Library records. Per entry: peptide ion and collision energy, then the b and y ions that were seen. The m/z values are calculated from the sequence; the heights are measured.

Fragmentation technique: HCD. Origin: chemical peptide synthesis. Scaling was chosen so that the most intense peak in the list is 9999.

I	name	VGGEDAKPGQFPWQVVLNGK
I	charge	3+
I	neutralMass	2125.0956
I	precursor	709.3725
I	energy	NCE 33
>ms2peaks
147.1128  2080 "y1"
157.0972  7367 "b2"
204.1343  3908 "y2"
214.1186  3733 "b3"
318.1772  8608 "y3"
343.1612  1883 "b4"
431.2613  8793 "y4"
458.1881  1495 "b5"
470.2302  771 "b10++"
472.2716  706 "y8++"
520.7980  9999 "y9++"
529.2253  1315 "b6"
530.3297  8935 "y5"
543.7643  589 "b11++"
592.2908  794 "b12++"
594.3322  1887 "y10++"
629.3981  7900 "y6"
657.3203  2326 "b7"
685.3304  509 "b13++"
735.3986  2949 "y13++"
749.3597  1024 "b14++"
754.3730  680 "b8"
757.4567  7426 "y7"
798.8939  525 "b15++"
799.4461  1955 "y14++"
834.9647  1435 "y15++"
892.4781  1872 "y16++"
939.4531  2785 "b10"
943.5359  4675 "y8"
956.9995  524 "y17++"
985.5101  1695 "y18++"
1014.0209  6591 "y19++"
1040.5887  9574 "y9"
1086.5215  4262 "b11"
1187.6571  1525 "y10"
1369.6536  488 "b13"
1469.7899  6205 "y13"
1596.7805  715 "b15"

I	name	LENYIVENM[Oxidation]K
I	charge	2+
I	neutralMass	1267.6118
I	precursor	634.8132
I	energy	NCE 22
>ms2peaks
147.1128  276 "y1"
243.1339  6108 "b2"
294.1482  344 "y2"
357.1768  3381 "b3"
375.1967  28 "y6++"
408.1911  2098 "y3"
456.7284  81 "y7++"
513.7499  2120 "y8++"
520.2402  3776 "b4"
537.2337  4650 "y4"
578.2712  707 "y9++"
633.3243  2575 "b5"
636.3021  9999 "y5"
732.3926  1172 "b6"
749.3862  6918 "y6"
861.4352  418 "b7"
912.4495  2464 "y7"
975.4782  91 "b8"
1026.4924  6122 "y8"
1122.5135  111 "b9"
1155.5350  600 "y9"

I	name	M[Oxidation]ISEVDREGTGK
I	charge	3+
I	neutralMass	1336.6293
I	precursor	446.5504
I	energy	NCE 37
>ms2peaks
147.1128  7997 "y1"
204.1343  9999 "y2"
261.1267  1527 "b2"
305.1819  2152 "y3"
324.1772  4304 "y6++"
348.1588  629 "b3"
362.2034  3261 "y4"
381.6907  4272 "y7++"
431.2249  8676 "y8++"
491.2460  1974 "y5"
495.7462  3095 "y9++"
539.2622  9472 "y10++"
595.8042  497 "y11++"
647.3471  4926 "y6"
762.3741  7919 "y7"
847.3978  567 "b7"
861.4424  9106 "y8"
990.4850  1798 "y9"
1077.5171  2025 "y10"

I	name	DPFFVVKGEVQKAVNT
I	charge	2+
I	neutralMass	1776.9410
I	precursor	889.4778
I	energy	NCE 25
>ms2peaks
213.0870  465 "b2"
234.1084  797 "y2"
333.1768  286 "y3"
360.1554  1904 "b3"
404.2140  320 "y4"
507.2238  2405 "b4"
532.3090  920 "y5"
606.2922  3359 "b5"
623.8270  89 "b11++"
636.3695  234 "y12++"
660.3675  661 "y6"
687.8745  665 "b12++"
705.3607  2534 "b6"
709.9037  823 "y13++"
723.3930  3537 "b13++"
759.4359  1048 "y7"
772.9272  6425 "b14++"
783.4379  818 "y14++"
829.9487  3747 "b15++"
831.9643  9999 "y15++"
833.4556  602 "b7"
945.5000  2080 "y9"
1019.5197  557 "b9"
1073.5950  1487 "y10"
1118.5880  754 "b10"
1172.6633  1147 "y11"
1246.6466  850 "b11"
1271.7318  644 "y12"
1374.7416  497 "b12"
1418.8002  234 "y13"
1445.7787  222 "b13"
1544.8472  264 "b14"

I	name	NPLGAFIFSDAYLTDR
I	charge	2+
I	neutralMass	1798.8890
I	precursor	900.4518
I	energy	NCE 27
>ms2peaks
175.1190  776 "y1"
212.1030  1870 "b2"
290.1459  379 "y2"
325.1870  3725 "b3"
382.2085  1705 "b4"
391.1936  798 "y3"
453.2456  2944 "b5"
504.2776  851 "y4"
600.3140  3083 "b6"
667.3409  649 "y5"
674.3326  73 "y11++"
713.3981  2474 "b7"
738.3781  1495 "y6"
794.9039  589 "y14++"
843.4303  3901 "y15++"
853.4050  1377 "y7"
860.4665  723 "b8"
940.4371  3881 "y8"
947.4985  193 "b9"
1062.5255  255 "b10"
1087.5055  9999 "y9"
1133.5626  133 "b11"
1200.5895  6230 "y10"
1296.6259  113 "b12"
1347.6580  7280 "y11"
1409.7100  125 "b13"
1418.6951  2959 "y12"
1475.7166  9276 "y13"
1588.8005  1003 "y14"

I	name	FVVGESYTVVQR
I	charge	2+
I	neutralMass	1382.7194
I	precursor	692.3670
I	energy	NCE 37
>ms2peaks
175.1190  2751 "y1"
247.1441  5468 "b2"
303.1775  960 "y2"
402.2459  1268 "y3"
501.3144  1142 "y4"
532.2766  170 "b5"
602.3621  2450 "y5"
765.4254  2127 "y6"
852.4574  5273 "y7"
981.5000  1744 "y8"
982.4880  583 "b9"
1038.5215  9999 "y9"
1137.5898  8427 "y10"
1236.6583  344 "y11"

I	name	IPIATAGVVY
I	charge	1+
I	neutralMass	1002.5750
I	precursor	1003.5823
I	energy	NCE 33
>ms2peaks
182.0812  320 "y1"
211.1441  9999 "b2"
281.1496  1271 "y2"
324.2282  3432 "b3"
395.2653  6493 "b4"
496.3130  3960 "b5"
567.3501  2773 "b6"
609.3243  181 "y6"
624.3715  9330 "b7"
723.4399  5742 "b8"
822.5084  1306 "b9"
890.4982  420 "y9"

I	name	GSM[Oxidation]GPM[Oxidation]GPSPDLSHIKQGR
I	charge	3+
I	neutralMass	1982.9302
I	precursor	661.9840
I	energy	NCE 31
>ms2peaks
175.1190  1618 "y1"
232.1404  1039 "y2"
292.0962  621 "b3"
360.1990  1145 "y3"
369.7221  1399 "y6++"
413.2381  771 "y7++"
469.7802  2430 "y8++"
488.2939  1227 "y4"
575.8200  4187 "y10++"
601.3780  1069 "y5"
619.3360  1518 "y11++"
667.8624  5966 "y12++"
696.3731  9999 "y13++"
769.8908  2057 "y14++"
818.4172  4409 "y15++"
825.4689  1142 "y7"
846.9279  6889 "y16++"
920.4456  666 "y17++"
1150.6327  776 "y10"

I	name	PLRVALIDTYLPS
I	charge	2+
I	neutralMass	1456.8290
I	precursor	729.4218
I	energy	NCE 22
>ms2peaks
203.1026  9999 "y2"
211.1441  60 "b2"
316.1867  851 "y3"
367.2452  64 "b3"
382.2631  9 "b7++"
439.7766  66 "b8++"
466.3136  39 "b4"
479.2500  43 "y4"
490.3004  646 "b9++"
537.3508  86 "b5"
571.8320  2785 "b10++"
580.2977  49 "y5"
628.3741  2042 "b11++"
650.4348  143 "b6"
676.9005  256 "b12++"
695.3246  60 "y6"
763.5189  366 "b7"
808.4087  21 "y7"
878.5458  199 "b8"
979.5935  265 "b9"
1142.6569  1195 "b10"
1255.7408  4592 "b11"

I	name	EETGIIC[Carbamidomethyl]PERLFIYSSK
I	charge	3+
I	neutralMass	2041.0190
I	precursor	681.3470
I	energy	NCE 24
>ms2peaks
147.1128  165 "y1"
234.1448  97 "y2"
259.0925  911 "b2"
321.1768  153 "y3"
360.1401  162 "b3"
417.1616  119 "b4"
484.2402  1756 "y4"
507.2926  62 "y8++"
530.2457  149 "b5"
597.3243  269 "y5"
620.3402  2119 "y10++"
643.3297  96 "b6"
700.3556  5107 "y11++"
744.3926  124 "y6"
756.8976  9999 "y12++"
813.4396  1192 "y13++"
841.9504  2788 "y14++"
892.4742  2954 "y15++"
956.9955  140 "y16++"
1239.6732  92 "y10"

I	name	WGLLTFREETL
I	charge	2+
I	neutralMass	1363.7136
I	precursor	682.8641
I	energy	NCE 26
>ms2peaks
132.1019  895 "y1"
233.1496  3344 "y2"
244.1080  8485 "b2"
357.1921  7695 "b3"
362.1922  94 "y3"
470.2762  1216 "b4"
491.2348  80 "y4"
504.7717  236 "y8++"
561.3137  285 "y9++"
566.7929  942 "b9++"
571.3239  452 "b5"
589.8244  81 "y10++"
617.3168  1706 "b10++"
647.3359  1546 "y5"
718.3923  106 "b6"
794.4043  3913 "y6"
874.4934  385 "b7"
895.4520  9999 "y7"
1003.5359  433 "b8"
1008.5360  7216 "y8"
1121.6201  2549 "y9"
1132.5786  2239 "b9"
1178.6416  3711 "y10"
1233.6262  953 "b10"